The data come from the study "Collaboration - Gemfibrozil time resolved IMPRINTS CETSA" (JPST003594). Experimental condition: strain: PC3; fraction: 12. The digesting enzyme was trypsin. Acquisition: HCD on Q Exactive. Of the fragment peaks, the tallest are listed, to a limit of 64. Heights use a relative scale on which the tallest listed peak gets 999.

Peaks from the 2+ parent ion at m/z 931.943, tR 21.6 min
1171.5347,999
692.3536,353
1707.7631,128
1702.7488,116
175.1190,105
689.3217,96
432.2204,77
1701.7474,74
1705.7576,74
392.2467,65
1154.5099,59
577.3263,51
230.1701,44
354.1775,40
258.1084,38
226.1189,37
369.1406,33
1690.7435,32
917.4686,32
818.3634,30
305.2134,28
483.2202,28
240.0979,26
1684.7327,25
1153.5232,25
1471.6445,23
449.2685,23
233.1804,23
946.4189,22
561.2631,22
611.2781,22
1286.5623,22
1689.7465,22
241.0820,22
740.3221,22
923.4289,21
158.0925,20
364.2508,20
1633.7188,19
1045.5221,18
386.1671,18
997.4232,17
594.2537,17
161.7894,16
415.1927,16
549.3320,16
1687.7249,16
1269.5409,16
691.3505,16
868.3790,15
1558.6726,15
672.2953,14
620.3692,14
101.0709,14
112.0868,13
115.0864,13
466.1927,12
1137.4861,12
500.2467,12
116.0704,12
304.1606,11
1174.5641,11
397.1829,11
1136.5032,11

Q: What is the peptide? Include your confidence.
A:
* [TMTpro]-SGQDPQQEQEQER, firm

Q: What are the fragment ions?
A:
  175.12 y_1+
  304.16 y_2+
  432.22 y_3+
  561.26 y_4+
  689.32 y_5+
  818.36 y_6+
  946.42 y_7+
  1171.53 y_9+
  1286.56 y_10+
  1471.64 y_12+
  392.25 b_1+
  449.27 b_2+
  577.33 b_3+
  692.35 b_4+
  917.47 b_6+
  1045.52 b_7+
  1174.56 b_8+
  158.09 y_1-NH3+
  415.19 y_3-NH3+
  672.30 y_5-NH3+
  1153.52 y_9-H2O+
  1154.51 y_9-NH3+
  1269.54 y_10-NH3+
  364.25 a_1+
  549.33 a_3+
  923.43 p-NH3++
  226.12 int(PQ)
  240.10 int(QE-H2O)
  258.11 int(QE)
  354.18 int(PQQ)
  386.17 int(QQE)
  483.22 int(PQQE)
  611.28 int(PQQEQ)
  740.32 int(PQQEQE)
  101.07 imm. Q
  112.09 imm. R-NH3
  305.21 intact tag

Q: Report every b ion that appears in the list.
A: b1, b2, b3, b4, b6, b7 and b8.

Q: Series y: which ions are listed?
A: y1, y2, y3, y4, y5, y6, y7, y9, y10 and y12.

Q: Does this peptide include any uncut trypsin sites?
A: There are none.